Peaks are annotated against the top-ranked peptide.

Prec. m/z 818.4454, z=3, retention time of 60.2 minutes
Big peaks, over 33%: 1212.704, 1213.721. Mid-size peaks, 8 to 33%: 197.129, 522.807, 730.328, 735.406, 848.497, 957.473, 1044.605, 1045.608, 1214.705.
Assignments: 522.807 y10^2+ | 730.328 b6 | 735.406 y7 | 848.497 y8 | 957.473 b8 | 1044.605 y10 | 1045.608 y10 isotope | 1212.704 y12
Candidate: WTLEEAINNAVPAPVISAALFAR
P(correct): 0.90
Elemental formula: C113H177N29O32
Calculated monoisotopic mass: 2452.3114 Da
Intensity explained: 60%
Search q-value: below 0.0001
Protein: 6-phosphogluconate dehydrogenase-like protein (RAM_00015, A0A9R0NQ06)
Residues: 242-264
Observed mass: 2452.314 Da
Residues whose order the peaks leave open: W1-A6, I7-N8, N9-V11, P12-A13, P14-V15, S17-R23

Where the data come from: The sample comes from Amycolatopsis mediterranei S699. Sample conditions: material: cells. The proteins were cleaved with trypsin. What were the spectra measured on? Q Exactive.